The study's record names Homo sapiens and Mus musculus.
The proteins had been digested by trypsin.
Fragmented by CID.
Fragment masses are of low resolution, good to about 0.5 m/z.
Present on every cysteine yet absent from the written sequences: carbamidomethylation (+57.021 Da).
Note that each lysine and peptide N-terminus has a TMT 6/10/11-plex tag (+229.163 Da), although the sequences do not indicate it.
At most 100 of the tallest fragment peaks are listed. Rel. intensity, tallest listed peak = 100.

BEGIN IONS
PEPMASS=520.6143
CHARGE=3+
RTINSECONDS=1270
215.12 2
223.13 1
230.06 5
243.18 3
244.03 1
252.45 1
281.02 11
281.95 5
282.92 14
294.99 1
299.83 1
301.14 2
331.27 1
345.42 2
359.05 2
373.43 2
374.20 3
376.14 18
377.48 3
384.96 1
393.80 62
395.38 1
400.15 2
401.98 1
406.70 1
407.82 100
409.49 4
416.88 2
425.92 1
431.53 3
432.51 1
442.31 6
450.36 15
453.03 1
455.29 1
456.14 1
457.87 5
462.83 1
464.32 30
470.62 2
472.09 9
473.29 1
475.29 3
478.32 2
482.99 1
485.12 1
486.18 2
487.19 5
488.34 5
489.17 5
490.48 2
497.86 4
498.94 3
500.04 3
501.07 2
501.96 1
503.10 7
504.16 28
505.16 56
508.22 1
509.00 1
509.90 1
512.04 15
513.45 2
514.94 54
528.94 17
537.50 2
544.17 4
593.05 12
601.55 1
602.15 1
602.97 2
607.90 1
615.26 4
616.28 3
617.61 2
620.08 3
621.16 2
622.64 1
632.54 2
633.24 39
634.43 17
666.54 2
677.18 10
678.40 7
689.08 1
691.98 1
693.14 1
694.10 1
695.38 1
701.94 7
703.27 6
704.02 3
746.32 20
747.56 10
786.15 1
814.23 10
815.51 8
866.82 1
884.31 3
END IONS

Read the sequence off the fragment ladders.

The precursor is at m/z 520.6143, its charge is 3+, and its neutral mass is 1558.821 Da.

y ladder, read from the C-terminal end, beginning with water plus a proton (19.018):
y1 376.14: +357.12 = K(+229.16)
y2 504.16: +128.02 = Q
y3 633.24: +129.08 = E
y4 746.32: +113.08 = L/I
Whole peptide (MH+) minus the last y ion: 813.51 = residues not identified by this step

b series, N-terminal residue first, counted from a proton (1.007):
b? 620.08: +619.07 = residues not identified by this step
b? 677.18: +57.10 = G
b? 814.23: +137.05 = H

Reading, N- to C-terminus: [gap 619.07]GHLEQK (unresolved stretches are given as masses). Read L as L or I.

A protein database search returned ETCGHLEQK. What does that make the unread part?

619.07 Da is [TMT6plex]-ETC[Carbamidomethyl], whose residues add up to 619.284.
Calculated mass 1558.818 Da; observed 1558.821 Da.

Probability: 99%
What each peak is: b5^2 = 407.82, y3 = 633.24, b6^2 = 464.32, y2 = 504.16, y4 = 746.32, y1 = 376.14, b7^2 = 528.94, y3 13C = 634.43, b4 = 677.18, b5 = 814.23, y2-NH3 = 487.19, y3-H2O = 615.26, b3 = 620.08